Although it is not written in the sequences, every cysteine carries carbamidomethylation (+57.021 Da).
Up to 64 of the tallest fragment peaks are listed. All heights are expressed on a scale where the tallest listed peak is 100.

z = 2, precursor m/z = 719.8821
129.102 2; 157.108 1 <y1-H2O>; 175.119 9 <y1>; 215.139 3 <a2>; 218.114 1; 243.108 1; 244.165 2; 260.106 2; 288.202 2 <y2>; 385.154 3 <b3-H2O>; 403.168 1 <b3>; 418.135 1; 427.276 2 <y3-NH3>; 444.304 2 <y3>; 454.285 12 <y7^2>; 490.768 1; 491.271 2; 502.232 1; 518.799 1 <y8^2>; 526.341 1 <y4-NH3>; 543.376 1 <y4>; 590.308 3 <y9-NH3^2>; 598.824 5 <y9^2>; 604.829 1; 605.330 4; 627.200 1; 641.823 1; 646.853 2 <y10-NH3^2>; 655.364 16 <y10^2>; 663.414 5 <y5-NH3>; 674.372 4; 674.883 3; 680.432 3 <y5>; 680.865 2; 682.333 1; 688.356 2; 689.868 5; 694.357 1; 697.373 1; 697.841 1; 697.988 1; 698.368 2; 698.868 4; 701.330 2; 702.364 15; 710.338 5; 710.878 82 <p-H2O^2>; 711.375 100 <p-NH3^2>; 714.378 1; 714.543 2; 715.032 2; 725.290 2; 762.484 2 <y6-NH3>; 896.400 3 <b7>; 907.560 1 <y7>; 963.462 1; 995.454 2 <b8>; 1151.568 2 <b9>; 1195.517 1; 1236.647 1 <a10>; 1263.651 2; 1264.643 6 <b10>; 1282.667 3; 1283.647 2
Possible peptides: {"ELCEQVHVRLR": "99%"}
Modifications: only the fixed ones | Chemical formula: C60H103N21O18S | Theoretical neutral mass: 1437.7511 Da | Precursor mass error: -1.0 ppm | Share of listed intensity explained: 75% | Bond coverage: 9 of 10 | Order not fixed by the main ion series: Q5-V6

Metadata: The sample: run type: standard. Fragmented by HCD. Sample: chemically synthesised peptides.